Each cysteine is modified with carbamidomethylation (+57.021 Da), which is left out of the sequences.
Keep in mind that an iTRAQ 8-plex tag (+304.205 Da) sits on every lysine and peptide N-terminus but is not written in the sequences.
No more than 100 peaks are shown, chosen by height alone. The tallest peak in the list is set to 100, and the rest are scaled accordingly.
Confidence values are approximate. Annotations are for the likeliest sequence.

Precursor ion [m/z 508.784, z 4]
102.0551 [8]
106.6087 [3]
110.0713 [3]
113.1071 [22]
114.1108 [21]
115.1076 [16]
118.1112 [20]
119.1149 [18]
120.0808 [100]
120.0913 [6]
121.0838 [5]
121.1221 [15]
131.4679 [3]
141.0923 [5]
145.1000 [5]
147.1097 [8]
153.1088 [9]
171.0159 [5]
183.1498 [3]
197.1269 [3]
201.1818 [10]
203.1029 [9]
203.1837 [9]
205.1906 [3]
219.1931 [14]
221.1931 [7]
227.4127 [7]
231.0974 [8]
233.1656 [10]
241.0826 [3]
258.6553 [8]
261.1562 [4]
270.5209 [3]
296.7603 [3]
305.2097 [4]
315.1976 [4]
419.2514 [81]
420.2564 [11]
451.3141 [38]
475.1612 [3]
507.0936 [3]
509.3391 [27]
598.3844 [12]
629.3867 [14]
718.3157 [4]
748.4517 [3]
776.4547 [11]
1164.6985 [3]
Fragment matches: 102.0551 -> immonium E, 113.1071 -> reporter, 114.1108 -> reporter, 115.1076 -> reporter, 118.1112 -> reporter, 119.1149 -> reporter, 121.1221 -> reporter, 203.1029 -> internal TE-28, 231.0974 -> internal TE, 261.1562 -> internal LF, 305.2097 -> whole tag, 419.2514 -> b1, 420.2564 -> b1 iso1, 451.3141 -> y1, 475.1612 -> internal TEED, 598.3844 -> y2, 629.3867 -> b3, 776.4547 -> b4
Best match: NPLFITEEDAFK, 90%
PTMs: only the fixed ones | Molecular formula: C80[13C]14H146N20[15N]2O27 | Intensity explained: 53% | Bond coverage: 5 of 11 | Source protein: Switch-associated protein 70 (SWAP70, A0A452DMG1) | Precursor neutral mass: 2031.107 Da | Order taken from the database: P2-L3, I5-A10

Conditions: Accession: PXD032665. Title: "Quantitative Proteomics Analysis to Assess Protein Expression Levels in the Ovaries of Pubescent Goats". The sample is from Capra hircus. Conditions of this sample: strain: Anhui white goat; material: ovary; itraq mix: prepubertal and pubertal ovaries. Peptides were generated by digestion with trypsin. Acquired on Q Exactive HF.